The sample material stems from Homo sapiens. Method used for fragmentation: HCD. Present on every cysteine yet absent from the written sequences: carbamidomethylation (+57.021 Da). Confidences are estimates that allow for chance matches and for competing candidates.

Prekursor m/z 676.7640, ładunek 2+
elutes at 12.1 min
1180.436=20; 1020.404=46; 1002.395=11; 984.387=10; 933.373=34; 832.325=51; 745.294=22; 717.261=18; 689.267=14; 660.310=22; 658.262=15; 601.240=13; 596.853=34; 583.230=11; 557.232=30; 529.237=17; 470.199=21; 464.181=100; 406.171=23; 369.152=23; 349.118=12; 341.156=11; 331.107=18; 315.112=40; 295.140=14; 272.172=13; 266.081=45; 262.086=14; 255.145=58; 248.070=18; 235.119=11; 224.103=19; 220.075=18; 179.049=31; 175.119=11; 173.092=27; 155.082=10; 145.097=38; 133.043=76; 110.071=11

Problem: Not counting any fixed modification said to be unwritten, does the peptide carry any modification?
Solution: No modification to report.

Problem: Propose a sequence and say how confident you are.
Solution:
#1 ATCSTSSGHPTSC (secure, 99%)

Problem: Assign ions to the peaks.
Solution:
| m/z | ion |
|---|---|
| 464.181 | y4 |
| 133.043 | imm C(cam) |
| 832.325 | y8 |
| 1020.404 | y10 |
| 266.081 | y2 |
| 315.112 | b3-H2O |
| 145.097 | a2 |
| 933.373 | y9 |
| 179.049 | y1 |
| 173.092 | b2 |
| 369.152 | internal SSGH |
| 745.294 | y7 |
| 1180.436 | y11 |
| 248.070 | y2-H2O |
| 658.262 | y6 |
| 262.086 | internal TC |
| 601.240 | y5 |
| 349.118 | y3-H2O |
| 583.230 | y5-H2O |
| 1002.395 | y10-H2O |
| 110.071 | imm H |
| 235.119 | internal HP |
| 155.082 | b2-H2O |